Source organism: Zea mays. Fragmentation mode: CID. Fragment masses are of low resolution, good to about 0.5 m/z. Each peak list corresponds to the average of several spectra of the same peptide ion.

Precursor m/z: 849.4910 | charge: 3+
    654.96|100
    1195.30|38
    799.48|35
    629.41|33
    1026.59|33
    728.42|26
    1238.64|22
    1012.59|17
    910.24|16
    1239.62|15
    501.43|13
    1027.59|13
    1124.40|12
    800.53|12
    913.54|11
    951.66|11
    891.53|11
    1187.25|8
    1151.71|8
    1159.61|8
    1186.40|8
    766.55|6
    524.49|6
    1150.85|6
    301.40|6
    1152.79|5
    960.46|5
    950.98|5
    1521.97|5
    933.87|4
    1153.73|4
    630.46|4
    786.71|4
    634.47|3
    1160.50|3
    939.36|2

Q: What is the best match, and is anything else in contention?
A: (+229.16)-AAEQVALNPDK(+229.16)WLEFK(+229.16), 0.99

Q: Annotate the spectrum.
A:
- y5, 951.66
- y6++, 654.96
- y11++, 910.24
- b1, 301.40
- b3, 501.43
- b4, 629.41
- b5, 728.42
- b6, 799.48
- b8, 1026.59
- b10, 1238.64
- b12++, 891.53
- b14++, 1012.59
- b4 M+1, 630.46
- b6 M+1, 800.53
- b8 M+1, 1027.59
- b10 M+1, 1239.62